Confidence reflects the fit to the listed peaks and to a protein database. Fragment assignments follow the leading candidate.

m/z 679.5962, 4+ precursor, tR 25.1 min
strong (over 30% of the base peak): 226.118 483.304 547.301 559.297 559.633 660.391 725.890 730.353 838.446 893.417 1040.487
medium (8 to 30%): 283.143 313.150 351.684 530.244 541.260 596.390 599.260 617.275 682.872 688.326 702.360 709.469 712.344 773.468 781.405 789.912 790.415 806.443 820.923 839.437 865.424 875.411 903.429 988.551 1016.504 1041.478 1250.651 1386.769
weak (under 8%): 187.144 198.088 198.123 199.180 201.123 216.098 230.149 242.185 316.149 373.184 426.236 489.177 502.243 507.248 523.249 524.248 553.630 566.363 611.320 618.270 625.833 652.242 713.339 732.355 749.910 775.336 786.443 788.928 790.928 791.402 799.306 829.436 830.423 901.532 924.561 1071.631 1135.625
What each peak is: int QS-H2O (198.088), int PQ-CO (198.123), int SL (201.123), int QS (216.098), int PQ (226.118), b2 (242.185), int PQS (313.150), int SLD (316.149), int FPQ (373.184), int PQSL (426.236), y4-CH4SO (483.304), int IC[Trioxidation]HS (489.177), a4 (502.243), b4 (530.244), int PQSLD (541.260), y4 (547.301), y14+++ (559.297), y14+++ iso1 (559.633), y5-CH4SO (596.390), b5-H2O (599.260), b5 (617.275), y10++ (625.833), y5 (660.391), int PQSLDF (688.326), a6 (702.360), y6-CH4SO (709.469), b6-H2O (712.344), b6-NH3 (713.339), y12++ (725.890), b6 (730.353), y6 (773.468), y13-NH3++ (781.405), y13++ (789.912), y14-CH4SO++ (806.443), y14-H2O++ (829.436), y14++ (838.446), a7 (865.424), b7-H2O (875.411), b7 (893.417), y7 (901.532), y8-CH4SO (924.561), y8 (988.551), b8 (1040.487), y9-CH4SO (1071.631), y9 (1135.625), y10 (1250.651), y12-CH4SO (1386.769)
Hits:
* KIC[Trioxidation]HSLYFPQSLDFSQILPM[Oxidation]KR: 0.60

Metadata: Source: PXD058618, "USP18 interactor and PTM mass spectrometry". In terms of species, the sample is from Homo sapiens. The sample: strain: HEK293T; material: cells (immunoprecipitate gel band); extract: anti-FLAG immunoprecipitation. Protease for the digest: trypsin. Which instrument and fragmentation? Q Exactive HF and HCD.